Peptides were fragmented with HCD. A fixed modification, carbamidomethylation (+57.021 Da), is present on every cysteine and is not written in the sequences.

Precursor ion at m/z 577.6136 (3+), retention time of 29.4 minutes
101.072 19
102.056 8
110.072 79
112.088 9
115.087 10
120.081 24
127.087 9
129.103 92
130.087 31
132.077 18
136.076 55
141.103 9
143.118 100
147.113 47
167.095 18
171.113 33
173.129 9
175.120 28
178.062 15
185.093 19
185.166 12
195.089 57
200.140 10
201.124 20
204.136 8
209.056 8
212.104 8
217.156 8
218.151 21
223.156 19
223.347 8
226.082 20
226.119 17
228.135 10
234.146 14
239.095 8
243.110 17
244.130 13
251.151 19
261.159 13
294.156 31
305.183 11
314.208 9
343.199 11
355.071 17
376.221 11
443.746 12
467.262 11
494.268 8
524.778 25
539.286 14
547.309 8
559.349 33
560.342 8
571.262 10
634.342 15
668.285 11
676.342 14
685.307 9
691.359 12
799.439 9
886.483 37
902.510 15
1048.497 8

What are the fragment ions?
{"147.11": "y1+", "234.15": "y2+", "305.18": "y3+", "376.22": "y4+", "539.29": "y5+", "676.34": "y6+", "886.48": "y8+", "443.75": "y8++", "494.27": "y9++", "171.11": "b2+", "129.10": "y1-H2O+", "130.09": "y1-NH3+", "143.12": "a2+", "101.07": "immonium Q", "110.07": "immonium H", "136.08": "immonium Y"}

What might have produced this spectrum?
AVNQNGCTPLHYAASK - confident, 99%

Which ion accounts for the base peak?
What appears at m/z 143.118 is a2+, namely the first 2 residues (AV), charge 1+, minus CO.

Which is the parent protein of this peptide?
26S proteasome non-ATPase regulatory subunit 10 (PSMD10, O75832), residues 101 to 116.